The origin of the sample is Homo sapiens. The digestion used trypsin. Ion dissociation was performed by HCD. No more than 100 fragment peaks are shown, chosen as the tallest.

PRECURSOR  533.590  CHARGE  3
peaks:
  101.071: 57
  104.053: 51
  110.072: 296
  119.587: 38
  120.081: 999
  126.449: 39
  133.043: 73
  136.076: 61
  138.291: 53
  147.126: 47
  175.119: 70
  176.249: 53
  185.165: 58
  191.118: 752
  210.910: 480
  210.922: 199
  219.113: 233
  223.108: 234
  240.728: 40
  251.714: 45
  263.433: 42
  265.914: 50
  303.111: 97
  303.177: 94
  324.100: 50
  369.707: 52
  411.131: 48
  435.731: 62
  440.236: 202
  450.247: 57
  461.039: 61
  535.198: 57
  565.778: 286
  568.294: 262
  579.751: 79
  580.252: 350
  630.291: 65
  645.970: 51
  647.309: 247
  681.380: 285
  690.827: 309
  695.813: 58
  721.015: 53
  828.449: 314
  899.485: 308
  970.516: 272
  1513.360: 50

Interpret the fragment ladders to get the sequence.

Taking the precursor at m/z 533.590 with its charge of 3+, we get a neutral mass of 1597.748 Da.

The y ions, taken from the C-terminus, build up from water plus a proton (19.018):
y1 175.119: +156.101 = R
y2 303.177: +128.058 = Q
y3 440.236: +137.059 = H
y4 568.294: +128.058 = Q
y5 681.380: +113.086 = L/I
y6 828.449: +147.069 = F
y7 899.485: +71.036 = A
y8 970.516: +71.031 = A
Beyond the last y ion, up to the whole peptide (MH+): 628.24 = a gap that this step does not resolve

These singly charged ions give only part of the sequence: {628.24}AAFLQHQR. Mass does not tell L from I, so L stands for either.

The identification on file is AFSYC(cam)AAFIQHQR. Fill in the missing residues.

628.24 Da is AFSYC(cam), whose residues add up to 628.232.
Peptide mass: 1597.746 Da (calculated).

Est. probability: 99%
Annotation:
101.071 immonium Q
110.072 immonium H
120.081 immonium F
133.043 immonium C(cam)
136.076 immonium Y
175.119 y1
191.118 a2
219.113 b2
303.111 internal C(cam)AA
303.177 y2
324.100 internal YC(cam)
411.131 internal SYC(cam)
440.236 y3
450.247 y7^2
565.778 y9^2
568.294 y4
647.309 y10^2
681.380 y5
690.827 y11^2
828.449 y6
899.485 y7
970.516 y8